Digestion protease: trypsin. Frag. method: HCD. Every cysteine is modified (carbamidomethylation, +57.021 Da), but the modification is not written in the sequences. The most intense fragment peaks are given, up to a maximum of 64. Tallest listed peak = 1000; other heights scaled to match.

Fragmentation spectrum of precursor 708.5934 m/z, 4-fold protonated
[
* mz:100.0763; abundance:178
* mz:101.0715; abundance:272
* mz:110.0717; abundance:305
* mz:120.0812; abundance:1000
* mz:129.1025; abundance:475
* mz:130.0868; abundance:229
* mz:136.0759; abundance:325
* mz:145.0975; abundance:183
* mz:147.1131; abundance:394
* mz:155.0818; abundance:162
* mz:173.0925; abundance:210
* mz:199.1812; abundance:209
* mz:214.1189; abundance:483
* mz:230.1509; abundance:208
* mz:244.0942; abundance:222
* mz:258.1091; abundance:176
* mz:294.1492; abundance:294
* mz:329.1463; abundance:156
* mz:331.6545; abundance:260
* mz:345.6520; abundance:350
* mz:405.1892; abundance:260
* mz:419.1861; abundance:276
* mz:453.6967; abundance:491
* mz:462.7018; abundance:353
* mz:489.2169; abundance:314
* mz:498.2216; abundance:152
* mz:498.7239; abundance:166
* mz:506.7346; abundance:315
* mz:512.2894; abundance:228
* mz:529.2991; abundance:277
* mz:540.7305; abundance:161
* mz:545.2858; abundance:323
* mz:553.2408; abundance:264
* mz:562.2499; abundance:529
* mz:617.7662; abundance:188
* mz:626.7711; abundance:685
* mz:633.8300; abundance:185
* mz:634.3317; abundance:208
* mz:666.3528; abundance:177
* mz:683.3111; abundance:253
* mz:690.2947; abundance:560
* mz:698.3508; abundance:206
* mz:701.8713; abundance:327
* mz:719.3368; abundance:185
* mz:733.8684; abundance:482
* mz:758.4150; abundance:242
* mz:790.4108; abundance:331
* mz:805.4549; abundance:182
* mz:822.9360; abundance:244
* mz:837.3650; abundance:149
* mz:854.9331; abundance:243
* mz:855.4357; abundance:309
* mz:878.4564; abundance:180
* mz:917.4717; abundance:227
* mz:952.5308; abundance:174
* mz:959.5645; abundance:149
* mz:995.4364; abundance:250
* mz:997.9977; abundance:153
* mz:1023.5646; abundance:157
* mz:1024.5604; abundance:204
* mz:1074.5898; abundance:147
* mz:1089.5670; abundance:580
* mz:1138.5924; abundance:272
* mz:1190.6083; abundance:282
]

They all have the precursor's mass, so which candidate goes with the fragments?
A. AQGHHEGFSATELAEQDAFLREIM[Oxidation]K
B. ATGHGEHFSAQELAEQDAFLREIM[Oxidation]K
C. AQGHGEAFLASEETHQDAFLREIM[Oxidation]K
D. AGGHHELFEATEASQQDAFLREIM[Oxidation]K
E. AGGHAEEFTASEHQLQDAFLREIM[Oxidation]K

(B)

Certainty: very strong, 99%
Fragment annotation: 101.07: imm(Q); 110.07: imm(H); 120.08: imm(F); 129.10: y1-H2O; 130.09: y1-NH3; 145.10: a2; 147.11: y1; 155.08: b2-H2O; 173.09: b2; 230.15: y2-CH4SO; 244.09: QD internal; 258.11: QE internal; 294.15: y2; 329.15: AQE internal; 345.65: b7++; 419.19: b8++; 453.70: b9-H2O++; 462.70: b9++; 489.22: b10-H2O++; 498.22: b10++; 498.72: b10++ iso1; 512.29: y8++; 553.24: b6; 562.25: b11++; 617.77: b12-H2O++; 626.77: b12++; 633.83: y10++; 634.33: y10++ iso1; 666.35: y11-CH4SO++; 683.31: b13++; 690.29: b7; 698.35: y11++; 701.87: y12-CH4SO++; 733.87: y12++; 758.42: y13-CH4SO++; 790.41: y13++; 805.45: y6; 822.94: y14-CH4SO++; 837.37: b8; 854.93: y14++; 855.44: y14++ iso1; 952.53: y7; 959.56: y8-CH4SO; 995.44: b10; 998.00: y17++; 1023.56: y8; 1074.59: y9-CH4SO; 1138.59: y9